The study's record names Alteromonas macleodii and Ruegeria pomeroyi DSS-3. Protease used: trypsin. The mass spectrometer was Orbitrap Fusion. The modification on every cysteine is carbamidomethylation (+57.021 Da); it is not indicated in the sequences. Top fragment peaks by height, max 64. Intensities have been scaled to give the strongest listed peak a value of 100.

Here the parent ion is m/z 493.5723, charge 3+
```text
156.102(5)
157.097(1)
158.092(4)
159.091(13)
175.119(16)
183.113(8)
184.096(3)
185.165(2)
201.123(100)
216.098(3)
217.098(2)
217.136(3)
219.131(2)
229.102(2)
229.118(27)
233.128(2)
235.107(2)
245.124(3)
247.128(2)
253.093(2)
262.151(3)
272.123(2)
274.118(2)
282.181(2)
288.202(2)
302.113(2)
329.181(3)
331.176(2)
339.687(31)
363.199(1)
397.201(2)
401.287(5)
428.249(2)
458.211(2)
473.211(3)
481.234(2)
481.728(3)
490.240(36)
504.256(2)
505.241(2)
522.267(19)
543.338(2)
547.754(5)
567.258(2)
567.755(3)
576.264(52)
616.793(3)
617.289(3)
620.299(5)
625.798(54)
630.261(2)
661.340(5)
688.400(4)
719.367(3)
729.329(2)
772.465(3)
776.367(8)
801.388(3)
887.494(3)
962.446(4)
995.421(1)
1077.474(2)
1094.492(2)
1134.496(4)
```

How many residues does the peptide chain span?
It contains 12 residues.

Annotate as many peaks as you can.
175.119 = y1; 262.151 = y2; 522.267 = y4; 339.687 = y5++; 397.201 = y6++; 490.240 = y7++; 1094.492 = y8; 547.754 = y8++; 576.264 = y9++; 625.798 = y10++; 229.118 = b2; 158.092 = y1-NH3; 245.124 = y2-NH3; 504.256 = y4-H2O; 505.241 = y4-NH3; 661.340 = y5-NH3; 331.176 = y5-NH3++; 776.367 = y6-NH3; 962.446 = y7-NH3; 481.234 = y7-H2O++; 481.728 = y7-NH3++; 1077.474 = y8-NH3; 1134.496 = y9-NH3; 567.258 = y9-H2O++; 567.755 = y9-NH3++; 616.793 = y10-H2O++; 617.289 = y10-NH3++; 201.123 = a2; 157.097 = int VG; 272.123 = int VGD; 274.118 = int DW-CO; 302.113 = int DW; 458.211 = int WDR; 159.091 = Imm-W

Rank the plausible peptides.
DLVGDWDRPYSR
Estimated confidence: 0.99

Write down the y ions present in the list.
y1, y2, y4, y5, y6, y7, y8, y9 and y10.